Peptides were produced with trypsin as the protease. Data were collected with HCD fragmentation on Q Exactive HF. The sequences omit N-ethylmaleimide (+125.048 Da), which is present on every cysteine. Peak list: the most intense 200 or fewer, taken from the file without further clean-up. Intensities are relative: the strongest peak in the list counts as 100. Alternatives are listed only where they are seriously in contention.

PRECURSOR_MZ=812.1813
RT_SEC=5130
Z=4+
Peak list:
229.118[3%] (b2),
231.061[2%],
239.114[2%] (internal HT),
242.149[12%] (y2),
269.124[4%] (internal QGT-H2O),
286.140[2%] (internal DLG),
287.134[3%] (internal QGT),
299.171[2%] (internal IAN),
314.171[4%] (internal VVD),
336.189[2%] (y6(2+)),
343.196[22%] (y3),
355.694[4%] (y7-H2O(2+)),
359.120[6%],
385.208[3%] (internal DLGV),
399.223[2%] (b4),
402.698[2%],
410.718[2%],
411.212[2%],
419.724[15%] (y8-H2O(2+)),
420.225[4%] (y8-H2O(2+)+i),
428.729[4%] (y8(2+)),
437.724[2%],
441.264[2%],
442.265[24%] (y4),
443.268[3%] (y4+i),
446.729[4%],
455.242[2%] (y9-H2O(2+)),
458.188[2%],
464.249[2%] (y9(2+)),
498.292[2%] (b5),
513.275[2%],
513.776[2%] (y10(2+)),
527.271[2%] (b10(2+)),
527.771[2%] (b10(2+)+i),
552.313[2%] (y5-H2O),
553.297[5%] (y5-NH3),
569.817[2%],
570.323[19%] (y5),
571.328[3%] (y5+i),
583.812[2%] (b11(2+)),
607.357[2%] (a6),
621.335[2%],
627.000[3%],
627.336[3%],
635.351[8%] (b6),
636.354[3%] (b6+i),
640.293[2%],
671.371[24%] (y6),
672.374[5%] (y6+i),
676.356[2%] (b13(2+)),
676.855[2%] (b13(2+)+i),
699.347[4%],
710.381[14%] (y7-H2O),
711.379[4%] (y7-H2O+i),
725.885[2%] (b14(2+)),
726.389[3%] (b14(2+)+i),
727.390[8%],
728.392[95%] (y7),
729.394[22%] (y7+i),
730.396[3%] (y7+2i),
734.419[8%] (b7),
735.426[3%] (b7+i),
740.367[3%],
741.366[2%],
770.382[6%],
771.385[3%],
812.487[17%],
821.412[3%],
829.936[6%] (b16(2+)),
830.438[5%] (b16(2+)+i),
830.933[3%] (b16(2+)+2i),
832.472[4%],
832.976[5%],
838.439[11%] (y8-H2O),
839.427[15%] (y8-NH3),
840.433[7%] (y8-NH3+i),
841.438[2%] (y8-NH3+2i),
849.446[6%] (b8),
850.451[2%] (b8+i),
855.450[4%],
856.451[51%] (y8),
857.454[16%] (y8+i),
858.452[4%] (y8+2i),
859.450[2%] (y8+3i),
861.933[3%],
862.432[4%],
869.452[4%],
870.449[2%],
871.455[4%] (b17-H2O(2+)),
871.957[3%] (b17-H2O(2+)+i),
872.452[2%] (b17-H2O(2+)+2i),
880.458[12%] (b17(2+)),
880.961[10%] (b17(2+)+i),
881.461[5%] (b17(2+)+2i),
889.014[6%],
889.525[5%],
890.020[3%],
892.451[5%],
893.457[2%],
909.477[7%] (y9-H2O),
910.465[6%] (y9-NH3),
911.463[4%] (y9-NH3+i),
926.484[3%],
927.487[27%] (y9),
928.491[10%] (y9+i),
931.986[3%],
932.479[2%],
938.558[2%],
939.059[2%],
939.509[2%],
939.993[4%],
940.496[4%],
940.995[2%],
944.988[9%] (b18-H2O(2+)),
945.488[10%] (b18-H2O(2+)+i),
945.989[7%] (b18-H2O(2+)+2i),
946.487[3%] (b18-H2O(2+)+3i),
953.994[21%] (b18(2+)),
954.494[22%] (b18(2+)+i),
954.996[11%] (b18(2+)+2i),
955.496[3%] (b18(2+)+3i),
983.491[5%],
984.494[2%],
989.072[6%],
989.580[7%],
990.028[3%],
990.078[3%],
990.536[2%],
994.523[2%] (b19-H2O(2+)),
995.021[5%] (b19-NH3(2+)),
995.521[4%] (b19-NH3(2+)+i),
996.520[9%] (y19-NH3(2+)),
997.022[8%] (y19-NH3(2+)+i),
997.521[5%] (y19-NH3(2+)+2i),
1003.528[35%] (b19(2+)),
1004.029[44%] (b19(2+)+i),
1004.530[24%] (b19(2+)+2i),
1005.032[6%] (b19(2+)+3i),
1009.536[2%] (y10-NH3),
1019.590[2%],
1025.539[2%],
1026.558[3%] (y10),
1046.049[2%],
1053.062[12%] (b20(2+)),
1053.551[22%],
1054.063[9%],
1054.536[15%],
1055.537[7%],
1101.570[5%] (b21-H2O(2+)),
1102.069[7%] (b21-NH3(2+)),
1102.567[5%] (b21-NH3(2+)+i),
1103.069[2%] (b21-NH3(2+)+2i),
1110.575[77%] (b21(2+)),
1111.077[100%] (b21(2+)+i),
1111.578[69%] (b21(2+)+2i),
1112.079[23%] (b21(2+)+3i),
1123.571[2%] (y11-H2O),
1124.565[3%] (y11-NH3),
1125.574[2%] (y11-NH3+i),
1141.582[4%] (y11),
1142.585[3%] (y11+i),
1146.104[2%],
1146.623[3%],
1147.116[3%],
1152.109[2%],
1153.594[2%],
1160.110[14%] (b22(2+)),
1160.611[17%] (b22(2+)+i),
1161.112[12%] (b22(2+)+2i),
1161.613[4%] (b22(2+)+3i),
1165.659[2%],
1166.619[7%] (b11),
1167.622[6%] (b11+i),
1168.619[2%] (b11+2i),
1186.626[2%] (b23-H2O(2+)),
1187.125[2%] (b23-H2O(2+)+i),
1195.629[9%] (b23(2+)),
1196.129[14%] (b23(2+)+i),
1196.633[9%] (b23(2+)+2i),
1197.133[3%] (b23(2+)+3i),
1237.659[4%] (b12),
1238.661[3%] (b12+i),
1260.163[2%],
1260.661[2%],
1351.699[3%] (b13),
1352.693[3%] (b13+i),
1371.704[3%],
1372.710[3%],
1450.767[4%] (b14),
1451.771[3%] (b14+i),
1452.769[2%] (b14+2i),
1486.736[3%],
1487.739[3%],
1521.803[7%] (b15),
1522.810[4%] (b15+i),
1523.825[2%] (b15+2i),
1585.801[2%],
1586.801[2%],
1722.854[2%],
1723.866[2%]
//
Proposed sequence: IDLGVHVDGFIANVAHTFVVDVAQGTQVTGR(+10)
How sure: high
Formula: C138[13C]6H227N37[15N]4O44; Calculated monoisotopic mass: 3244.6868 Da; Explained intensity: 82%; Backbone bonds with an ion: 26 of 30; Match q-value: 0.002; Order taken from the database: I1-D2, L3-G4, G9-F10, G30-R31